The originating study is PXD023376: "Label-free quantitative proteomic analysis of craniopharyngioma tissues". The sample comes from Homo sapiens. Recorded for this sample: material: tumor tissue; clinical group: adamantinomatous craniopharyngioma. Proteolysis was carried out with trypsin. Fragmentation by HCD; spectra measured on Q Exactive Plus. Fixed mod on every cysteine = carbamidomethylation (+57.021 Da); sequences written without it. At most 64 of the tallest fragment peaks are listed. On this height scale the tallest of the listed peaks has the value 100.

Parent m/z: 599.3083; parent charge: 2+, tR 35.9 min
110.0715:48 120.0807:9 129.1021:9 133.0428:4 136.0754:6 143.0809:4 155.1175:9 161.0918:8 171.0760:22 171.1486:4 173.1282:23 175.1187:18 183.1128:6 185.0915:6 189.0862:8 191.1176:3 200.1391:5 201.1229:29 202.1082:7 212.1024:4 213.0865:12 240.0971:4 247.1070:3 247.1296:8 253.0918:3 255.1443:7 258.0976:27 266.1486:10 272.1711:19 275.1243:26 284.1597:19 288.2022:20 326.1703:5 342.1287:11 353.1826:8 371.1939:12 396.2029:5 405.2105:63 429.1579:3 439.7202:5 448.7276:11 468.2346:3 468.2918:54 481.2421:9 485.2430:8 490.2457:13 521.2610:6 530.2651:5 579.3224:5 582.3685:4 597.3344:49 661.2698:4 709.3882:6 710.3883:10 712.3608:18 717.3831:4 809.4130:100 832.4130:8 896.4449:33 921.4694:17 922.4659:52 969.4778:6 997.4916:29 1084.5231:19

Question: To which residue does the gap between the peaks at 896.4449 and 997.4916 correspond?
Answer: Between the peaks lies a gap of 101.0467, matching threonine (T), for which the residue mass is 101.0477.

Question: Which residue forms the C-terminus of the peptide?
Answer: That is arginine (R).

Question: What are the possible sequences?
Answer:
1) LSTSPDEPVPR: near certain, 99%

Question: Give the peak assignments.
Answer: 161.0918 (internal-ST-CO), 171.0760 (internal-ST-H2O), 173.1282 (a2), 175.1187 (y1), 183.1128 (b2-H2O), 185.0915 (internal-SP), 189.0862 (internal-ST), 201.1229 (b2), 213.0865 (internal-PD), 255.1443 (y2-NH3), 272.1711 (y2), 284.1597 (b3-H2O), 326.1703 (internal-EPV), 342.1287 (internal-PDE), 371.1939 (b4-H2O), 396.2029 (y7-H2O(2+)), 405.2105 (y7(2+)), 429.1579 (internal-SPDE), 439.7202 (y8-H2O(2+)), 448.7276 (y8(2+)), 468.2918 (y4), 490.2457 (y9-H2O(2+)), 579.3224 (y5-H2O), 597.3344 (y5), 712.3608 (y6), 809.4130 (y7), 896.4449 (y8), 997.4916 (y9), 1084.5231 (y10)